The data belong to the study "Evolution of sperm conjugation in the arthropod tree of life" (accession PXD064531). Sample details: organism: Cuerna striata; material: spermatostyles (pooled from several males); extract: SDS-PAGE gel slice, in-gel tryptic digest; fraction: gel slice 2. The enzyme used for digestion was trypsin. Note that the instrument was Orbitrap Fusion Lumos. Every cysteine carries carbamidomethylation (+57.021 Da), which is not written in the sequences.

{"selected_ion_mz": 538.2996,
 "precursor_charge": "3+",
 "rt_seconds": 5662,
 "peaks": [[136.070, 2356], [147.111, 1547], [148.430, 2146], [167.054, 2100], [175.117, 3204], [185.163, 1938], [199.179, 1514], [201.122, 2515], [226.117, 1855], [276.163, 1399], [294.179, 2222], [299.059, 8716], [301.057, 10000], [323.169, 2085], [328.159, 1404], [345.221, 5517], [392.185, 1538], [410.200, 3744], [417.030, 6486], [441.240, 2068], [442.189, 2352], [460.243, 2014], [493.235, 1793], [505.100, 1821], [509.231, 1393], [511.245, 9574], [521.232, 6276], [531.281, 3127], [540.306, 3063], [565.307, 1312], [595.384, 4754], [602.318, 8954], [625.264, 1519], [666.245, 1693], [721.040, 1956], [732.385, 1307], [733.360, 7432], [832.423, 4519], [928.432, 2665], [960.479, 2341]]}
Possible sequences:
* LVNNVIQVMAADGLR	secure
PTMs: none; Error: +0.2 ppm; Explained intensity: 34%; Bonds covered: 10 of 14; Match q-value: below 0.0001; Measured neutral mass: 1611.877 Da
Assigned peaks: {"175.117": "y1", "345.221": "y3", "460.243": "y4", "531.281": "y5", "602.318": "y6", "733.360": "y7", "832.423": "y8", "960.479": "y9", "441.240": "b4", "540.306": "b5", "185.163": "a2", "328.159": "int(VNN)"}